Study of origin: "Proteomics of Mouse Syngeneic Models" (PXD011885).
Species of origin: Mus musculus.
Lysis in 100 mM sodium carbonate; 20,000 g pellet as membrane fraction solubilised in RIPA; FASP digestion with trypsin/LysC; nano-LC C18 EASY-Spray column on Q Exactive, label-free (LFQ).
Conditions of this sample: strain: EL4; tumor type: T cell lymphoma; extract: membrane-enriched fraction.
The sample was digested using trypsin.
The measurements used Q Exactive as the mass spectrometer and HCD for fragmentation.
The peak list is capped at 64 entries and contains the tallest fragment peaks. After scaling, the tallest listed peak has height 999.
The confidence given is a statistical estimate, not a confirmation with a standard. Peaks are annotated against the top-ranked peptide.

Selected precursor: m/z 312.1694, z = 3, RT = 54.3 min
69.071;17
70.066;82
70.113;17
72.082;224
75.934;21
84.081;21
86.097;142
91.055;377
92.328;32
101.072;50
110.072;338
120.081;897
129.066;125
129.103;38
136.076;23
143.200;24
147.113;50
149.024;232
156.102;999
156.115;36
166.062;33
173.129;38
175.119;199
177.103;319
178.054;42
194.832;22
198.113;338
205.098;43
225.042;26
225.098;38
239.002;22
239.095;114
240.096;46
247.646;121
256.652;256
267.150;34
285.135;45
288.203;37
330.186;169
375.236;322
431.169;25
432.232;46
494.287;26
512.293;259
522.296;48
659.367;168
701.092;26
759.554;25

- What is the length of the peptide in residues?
  Residue count: 8.

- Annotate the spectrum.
  175.119: y1
288.203: y2
375.236: y3
512.293: y4
256.652: y4²⁺
659.367: y5
330.186: y5²⁺
432.232: y7²⁺
129.066: b2
494.287: y4-H2O
247.646: y4-H2O²⁺
101.072: a2
177.103: internal GF-CO
205.098: internal GF
225.098: internal HS
285.135: internal FH
86.097: immonium L/I
110.072: immonium H
120.081: immonium F

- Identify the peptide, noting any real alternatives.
  AGFFHSIR
Conf.: very high, 99%